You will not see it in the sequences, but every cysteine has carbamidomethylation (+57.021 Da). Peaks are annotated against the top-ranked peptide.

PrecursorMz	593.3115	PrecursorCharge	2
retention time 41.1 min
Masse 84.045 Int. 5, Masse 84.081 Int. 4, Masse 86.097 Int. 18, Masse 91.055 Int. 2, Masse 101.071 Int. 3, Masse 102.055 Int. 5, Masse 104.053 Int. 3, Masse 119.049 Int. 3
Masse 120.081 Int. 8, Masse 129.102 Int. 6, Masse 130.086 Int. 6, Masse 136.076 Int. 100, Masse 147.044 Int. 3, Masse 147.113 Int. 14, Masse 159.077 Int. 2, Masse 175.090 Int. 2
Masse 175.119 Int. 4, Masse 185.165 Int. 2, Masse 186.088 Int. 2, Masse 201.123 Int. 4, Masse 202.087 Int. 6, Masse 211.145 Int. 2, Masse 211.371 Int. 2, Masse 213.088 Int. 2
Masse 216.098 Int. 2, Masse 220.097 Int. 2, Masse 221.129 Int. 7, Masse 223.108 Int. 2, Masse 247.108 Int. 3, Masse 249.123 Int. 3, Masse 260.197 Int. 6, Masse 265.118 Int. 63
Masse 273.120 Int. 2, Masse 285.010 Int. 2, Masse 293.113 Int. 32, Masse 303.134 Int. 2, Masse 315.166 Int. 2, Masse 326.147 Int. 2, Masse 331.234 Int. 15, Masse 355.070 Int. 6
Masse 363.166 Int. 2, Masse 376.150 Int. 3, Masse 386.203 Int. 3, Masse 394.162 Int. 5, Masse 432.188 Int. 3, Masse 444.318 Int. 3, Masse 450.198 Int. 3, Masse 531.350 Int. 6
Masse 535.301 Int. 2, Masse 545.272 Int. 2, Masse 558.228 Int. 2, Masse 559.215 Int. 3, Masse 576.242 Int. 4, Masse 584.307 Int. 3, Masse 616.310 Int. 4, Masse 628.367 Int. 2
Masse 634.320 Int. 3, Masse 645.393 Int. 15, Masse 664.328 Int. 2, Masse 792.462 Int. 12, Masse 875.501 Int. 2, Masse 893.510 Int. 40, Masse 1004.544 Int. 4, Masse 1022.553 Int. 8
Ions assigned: 84.05 = Imm-E-H2O, 84.08 = Imm-K-NH3, 86.10 = Imm-L/I, 102.06 = Imm-E, 120.08 = Imm-F, 129.10 = y1-H2O, 130.09 = y1-NH3, 136.08 = Imm-Y, 147.11 = y1, 201.12 = internal-SI, 221.13 = internal-TF-CO, 249.12 = internal-TF, 260.20 = y2, 265.12 = a2, 293.11 = b2, 315.17 = internal-NSI, 331.23 = y3, 363.17 = internal-TFN, 376.15 = b3-H2O, 386.20 = internal-NSIA, 394.16 = b3, 444.32 = y4, 450.20 = internal-TFNS, 531.35 = y5, 584.31 = precursor-H2O++, 628.37 = y6-NH3, 645.39 = y6, 792.46 = y7, 875.50 = y8-H2O, 893.51 = y8, 1004.54 = y9-H2O, 1022.55 = y9
Proposed peptide: YETFNSIALK (confidence 0.99)
Modified residues: none
Calculated monoisotopic mass: 1184.6077 Da
Precursor mass error: +0.6 ppm
Intensity explained: 83%
Cleavages seen: 9 of 9
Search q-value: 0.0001
Protein: Slr1962 protein (slr1962, P74100)
Species: Synechocystis sp.
Measured neutral mass: 1184.608 Da

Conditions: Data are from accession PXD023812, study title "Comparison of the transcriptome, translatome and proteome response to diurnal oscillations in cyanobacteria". Organism: Synechocystis sp. PCC 6803 substr. GT-I. The protease used was trypsin. Run on Q Exactive HF, fragmented with HCD.